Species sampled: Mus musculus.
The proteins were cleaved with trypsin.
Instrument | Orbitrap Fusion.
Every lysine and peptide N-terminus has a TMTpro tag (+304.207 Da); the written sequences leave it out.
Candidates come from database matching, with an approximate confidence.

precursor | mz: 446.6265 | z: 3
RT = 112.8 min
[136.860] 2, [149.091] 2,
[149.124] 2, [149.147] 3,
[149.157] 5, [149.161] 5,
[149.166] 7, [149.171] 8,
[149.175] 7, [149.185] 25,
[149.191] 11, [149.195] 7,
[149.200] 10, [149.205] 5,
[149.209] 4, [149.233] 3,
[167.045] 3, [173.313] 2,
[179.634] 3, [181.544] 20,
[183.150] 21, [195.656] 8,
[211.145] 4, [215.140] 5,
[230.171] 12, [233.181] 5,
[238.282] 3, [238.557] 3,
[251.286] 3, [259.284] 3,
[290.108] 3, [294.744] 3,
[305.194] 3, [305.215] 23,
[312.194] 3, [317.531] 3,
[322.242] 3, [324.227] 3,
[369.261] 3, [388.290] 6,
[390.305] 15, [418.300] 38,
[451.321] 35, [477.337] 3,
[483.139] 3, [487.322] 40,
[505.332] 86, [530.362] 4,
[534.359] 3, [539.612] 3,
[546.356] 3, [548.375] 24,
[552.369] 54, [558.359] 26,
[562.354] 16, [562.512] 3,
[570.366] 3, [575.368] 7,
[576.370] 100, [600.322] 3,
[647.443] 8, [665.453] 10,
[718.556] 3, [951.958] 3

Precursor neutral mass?
1336.858 Da, i.e. (m/z − 1.00728) × 3.

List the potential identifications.
ISAPLTK
Match probability: 0.95

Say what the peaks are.
183.150 = PL-CO internal, 211.145 = PL internal, 215.140 = LT internal, 305.215 = tag ion, 312.194 = PLT internal, 324.227 = y3-H2O^2, 390.305 = a1, 418.300 = b1, 451.321 = y1, 477.337 = a2, 487.322 = b2-H2O, 505.332 = b2, 534.359 = y2-H2O, 548.375 = a3, 552.369 = y2, 558.359 = b3-H2O, 576.370 = b3, 647.443 = y3-H2O, 665.453 = y3

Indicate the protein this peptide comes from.
Flotillin-2 (Flot2, Q60634), residues 371 to 377.